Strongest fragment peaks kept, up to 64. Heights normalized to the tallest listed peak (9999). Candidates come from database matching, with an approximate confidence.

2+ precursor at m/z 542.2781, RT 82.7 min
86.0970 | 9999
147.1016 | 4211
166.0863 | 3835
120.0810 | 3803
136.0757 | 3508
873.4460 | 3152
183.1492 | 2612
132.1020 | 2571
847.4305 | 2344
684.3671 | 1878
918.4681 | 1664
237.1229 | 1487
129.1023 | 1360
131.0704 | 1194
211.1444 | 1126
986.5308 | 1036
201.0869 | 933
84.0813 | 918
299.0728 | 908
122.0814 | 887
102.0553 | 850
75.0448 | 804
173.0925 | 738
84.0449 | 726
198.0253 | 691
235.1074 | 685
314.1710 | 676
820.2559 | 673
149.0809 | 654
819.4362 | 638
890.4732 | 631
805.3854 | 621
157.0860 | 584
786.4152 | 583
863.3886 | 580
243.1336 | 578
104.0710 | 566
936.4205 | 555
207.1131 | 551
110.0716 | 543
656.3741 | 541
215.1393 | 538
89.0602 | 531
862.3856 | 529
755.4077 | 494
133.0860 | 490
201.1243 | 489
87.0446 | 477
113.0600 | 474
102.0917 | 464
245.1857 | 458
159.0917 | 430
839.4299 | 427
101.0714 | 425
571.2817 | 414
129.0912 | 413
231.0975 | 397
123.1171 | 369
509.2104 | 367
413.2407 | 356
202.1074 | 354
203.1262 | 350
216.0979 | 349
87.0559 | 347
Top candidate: GREDLLYAF
Chance of being right: 0.55
Lower-ranked matches: GERDLIYAF - 0.20
Observed mass: 1082.542 Da
Labelled peaks for the leading candidate: 166.09 y1, 237.12 y2, 571.28 b5, 684.37 b6, 847.43 b7, 918.47 b8, 656.37 a6, 819.44 a7, 890.47 a8, 84.04 imm. E-H2O, 86.10 imm. L/I, 102.06 imm. E, 120.08 imm. F, 136.08 imm. Y

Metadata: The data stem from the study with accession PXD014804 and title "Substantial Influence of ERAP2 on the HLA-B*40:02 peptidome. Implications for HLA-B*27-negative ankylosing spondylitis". Sample: Homo sapiens. Conditions of this sample: strain: HMy2.C1R transfected with HLA-B*40:02; material: B lymphoblastoid cells; extract: HLA class I-bound peptides (W6/32 immunoaffinity, acid elution). No enzymatic digestion preceded the measurement of these peptides. Spectra were recorded on Q Exactive using HCD fragmentation.